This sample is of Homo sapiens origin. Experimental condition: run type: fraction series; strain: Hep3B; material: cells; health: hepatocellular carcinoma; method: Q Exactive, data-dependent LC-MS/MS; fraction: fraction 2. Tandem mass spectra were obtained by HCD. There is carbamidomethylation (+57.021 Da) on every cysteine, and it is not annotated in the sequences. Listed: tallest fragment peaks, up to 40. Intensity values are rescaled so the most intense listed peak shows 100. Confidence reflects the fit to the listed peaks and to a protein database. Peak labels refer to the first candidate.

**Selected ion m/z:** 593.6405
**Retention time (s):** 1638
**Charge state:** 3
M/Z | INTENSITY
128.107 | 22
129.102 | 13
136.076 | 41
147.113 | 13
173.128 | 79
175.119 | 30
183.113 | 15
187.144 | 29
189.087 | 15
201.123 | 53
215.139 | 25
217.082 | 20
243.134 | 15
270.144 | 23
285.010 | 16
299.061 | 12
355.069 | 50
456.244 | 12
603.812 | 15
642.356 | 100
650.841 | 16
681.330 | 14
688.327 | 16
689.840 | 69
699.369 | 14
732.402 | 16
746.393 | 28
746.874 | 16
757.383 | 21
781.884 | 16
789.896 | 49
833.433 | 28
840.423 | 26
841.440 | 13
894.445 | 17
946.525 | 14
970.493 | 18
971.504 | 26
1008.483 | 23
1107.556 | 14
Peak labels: 173.128 (a2), 175.119 (y1), 183.113 (b2-H2O), 189.087 (int(TS)), 201.123 (b2), 270.144 (b3-H2O), 603.812 (y11²⁺), 642.356 (y6), 681.330 (y13-NH3²⁺), 689.840 (y13²⁺), 757.383 (y7), 789.896 (y15²⁺), 840.423 (y16²⁺), 894.445 (y8), 1008.483 (y9), 1107.556 (y10)
Sequences that fit:
  VTSIGDVVNHDPVVGDR: 99%
Modified residues: none
Formula: C75H123N23O27
Error: +2.1 ppm
Matched intensity: 54%
Source protein: Glycogen phosphorylase, brain form (PYGB, P11216)
Precursor neutral mass: 1777.900 Da
Stretches of unproven order: S3-I4, G5-D6, P12-D16